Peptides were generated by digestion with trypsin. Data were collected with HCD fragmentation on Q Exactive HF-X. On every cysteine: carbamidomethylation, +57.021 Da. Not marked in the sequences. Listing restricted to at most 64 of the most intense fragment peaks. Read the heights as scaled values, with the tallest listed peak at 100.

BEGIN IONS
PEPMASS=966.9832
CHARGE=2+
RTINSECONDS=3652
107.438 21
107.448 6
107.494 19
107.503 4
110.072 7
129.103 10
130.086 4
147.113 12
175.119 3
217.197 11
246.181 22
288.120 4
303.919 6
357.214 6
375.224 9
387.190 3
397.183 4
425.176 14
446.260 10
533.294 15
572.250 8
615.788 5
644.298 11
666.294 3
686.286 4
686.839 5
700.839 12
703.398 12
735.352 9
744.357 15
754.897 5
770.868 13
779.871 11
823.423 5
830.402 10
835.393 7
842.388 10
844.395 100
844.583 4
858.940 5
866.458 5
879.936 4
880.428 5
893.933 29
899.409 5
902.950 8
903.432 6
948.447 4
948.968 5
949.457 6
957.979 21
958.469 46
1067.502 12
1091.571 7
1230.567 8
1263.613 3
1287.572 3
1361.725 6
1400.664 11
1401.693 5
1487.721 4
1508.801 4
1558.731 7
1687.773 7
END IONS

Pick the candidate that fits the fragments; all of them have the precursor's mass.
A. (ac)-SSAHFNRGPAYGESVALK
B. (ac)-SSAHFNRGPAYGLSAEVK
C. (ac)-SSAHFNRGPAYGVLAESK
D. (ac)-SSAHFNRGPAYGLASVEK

B, which is (ac)-SSAHFNRGPAYGLSAEVK. Matched b and y ions by option: 21 for A, 33 for B, 21 for C and 27 for D.

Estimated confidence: firm, 99%
Ion assignments: 110.072 [immonium H], 129.103 [y_1-H2O], 130.086 [y_1-NH3], 147.113 [y_1], 246.181 [y_2], 288.120 [b_3], 357.214 [y_3-H2O], 375.224 [y_3], 387.190 [SAEV internal], 397.183 [a_4], 425.176 [b_4], 446.260 [y_4], 533.294 [y_5], 572.250 [b_5], 615.788 [b_11++], 644.298 [b_12++], 686.286 [b_6], 700.839 [b_13++], 703.398 [y_7], 735.352 [b_14-H2O++], 744.357 [b_14++], 754.897 [y_14++], 770.868 [b_15-H2O++], 779.871 [b_15++], 823.423 [y_15++], 835.393 [b_16-H2O++], 842.388 [b_7], 844.395 [b_16++], 858.940 [y_16++], 866.458 [y_8], 893.933 [b_17++], 899.409 [b_8], 957.979 [precursor-H2O++], 958.469 [precursor-NH3++], 1067.502 [b_10], 1091.571 [y_11], 1230.567 [b_11], 1287.572 [b_12], 1361.725 [y_13], 1400.664 [b_13], 1487.721 [b_14], 1508.801 [y_14], 1558.731 [b_15], 1687.773 [b_16]